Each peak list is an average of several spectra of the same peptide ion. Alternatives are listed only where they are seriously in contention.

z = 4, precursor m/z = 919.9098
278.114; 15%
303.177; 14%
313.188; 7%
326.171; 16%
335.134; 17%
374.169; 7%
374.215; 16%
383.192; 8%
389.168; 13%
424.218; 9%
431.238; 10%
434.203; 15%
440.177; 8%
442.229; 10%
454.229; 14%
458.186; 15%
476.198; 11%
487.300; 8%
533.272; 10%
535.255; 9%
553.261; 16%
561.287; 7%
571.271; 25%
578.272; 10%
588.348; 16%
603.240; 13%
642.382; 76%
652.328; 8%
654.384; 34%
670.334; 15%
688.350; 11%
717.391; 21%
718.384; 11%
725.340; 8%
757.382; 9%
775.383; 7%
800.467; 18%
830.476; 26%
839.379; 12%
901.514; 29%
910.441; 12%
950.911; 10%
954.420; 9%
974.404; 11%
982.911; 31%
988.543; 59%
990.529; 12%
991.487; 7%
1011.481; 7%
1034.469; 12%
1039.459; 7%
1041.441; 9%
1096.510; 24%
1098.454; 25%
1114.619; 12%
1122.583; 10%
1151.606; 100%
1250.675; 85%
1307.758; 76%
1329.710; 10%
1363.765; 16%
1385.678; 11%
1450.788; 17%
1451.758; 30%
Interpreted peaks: 303.177 is y2 +QR | 431.238 is y3 +Q | 578.272 is y4 +M[Oxidation] | 725.340 is y5 +F | 839.379 is y6 +N | 954.420 is y7 +D | 1041.441 is y8 +S | 1098.454 is y9 +G | 982.911 is y17++ | 1039.459 is y18++ +L | 278.114 is b2 +NY | 335.134 is b3 +G | 434.203 is b4 +V | 533.272 is b5 +V | 910.441 is b8 +YDV | 1011.481 is b9 +T | 775.383 is y6-CH4SO | 1034.469 is y9-CH4SO | 950.911 is y17-CH4SO++ | 974.404 is y17-NH3++
Hits: {"NYGVVYDVTSWTDVLPEFGGDTYGSDNFM[Oxidation]QQR": "secure"}
Chemical formula: C163H230N40O56S
Explained intensity: 21%
Backbone bonds with an ion: 16 of 31
Protein: Outer membrane porin C (ompC, P06996)
Protein positions: 114-145
Species: Escherichia coli
Order not shown by the fragments: N1-Y2, Y6-V8, S10-V14, P16-Y23, Q31-R32

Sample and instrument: The sample is from Escherichia coli. Precursors were fragmented using HCD.